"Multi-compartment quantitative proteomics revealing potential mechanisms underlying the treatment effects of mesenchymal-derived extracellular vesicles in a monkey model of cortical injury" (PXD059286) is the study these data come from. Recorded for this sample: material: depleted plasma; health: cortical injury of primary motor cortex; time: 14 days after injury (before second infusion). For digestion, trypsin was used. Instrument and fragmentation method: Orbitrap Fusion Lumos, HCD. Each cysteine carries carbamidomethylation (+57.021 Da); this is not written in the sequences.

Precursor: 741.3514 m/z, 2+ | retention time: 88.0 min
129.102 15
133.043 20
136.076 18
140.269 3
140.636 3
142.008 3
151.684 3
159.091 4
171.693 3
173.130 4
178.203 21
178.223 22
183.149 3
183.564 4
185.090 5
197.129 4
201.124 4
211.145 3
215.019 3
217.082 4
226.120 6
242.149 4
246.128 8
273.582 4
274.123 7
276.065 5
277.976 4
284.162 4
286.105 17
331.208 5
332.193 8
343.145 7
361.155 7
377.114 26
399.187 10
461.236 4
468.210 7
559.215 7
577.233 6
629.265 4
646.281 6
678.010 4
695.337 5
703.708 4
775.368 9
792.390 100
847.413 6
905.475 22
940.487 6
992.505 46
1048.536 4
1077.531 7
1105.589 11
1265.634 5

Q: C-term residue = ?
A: Lysine [K].

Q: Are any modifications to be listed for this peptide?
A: None to report.

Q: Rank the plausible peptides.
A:
- TDCLSLPSFENAK [0.99]

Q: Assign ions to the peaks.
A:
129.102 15 y1-H2O
133.043 20 imm. C(cam)
136.076 18 ?
140.269 3 ?
140.636 3 ?
142.008 3 ?
151.684 3 ?
159.091 4 ?
171.693 3 ?
173.130 4 ?
178.203 21 ?
178.223 22 ?
183.149 3 int LP-CO
183.564 4 ?
185.090 5 int PS
197.129 4 ?
201.124 4 y2-NH3
211.145 3 int LP
215.019 3 ?
217.082 4 b2
226.120 6 ?
242.149 4 ?
246.128 8 int CL-CO
273.582 4 ?
274.123 7 int CL
276.065 5 int DC
277.976 4 ?
284.162 4 ?
286.105 17 ?
331.208 5 ?
332.193 8 y3
343.145 7 int CLS-H2O
361.155 7 int CLS
377.114 26 b3
399.187 10 ?
461.236 4 y4
468.210 7 ?
559.215 7 b5-H2O
577.233 6 b5
629.265 4 ?
646.281 6 int PSFENA
678.010 4 ?
695.337 5 y6
703.708 4 ?
775.368 9 y7-NH3
792.390 100 y7
847.413 6 ?
905.475 22 y8
940.487 6 ?
992.505 46 y9
1048.536 4 ?
1077.531 7 ?
1105.589 11 y10
1265.634 5 ?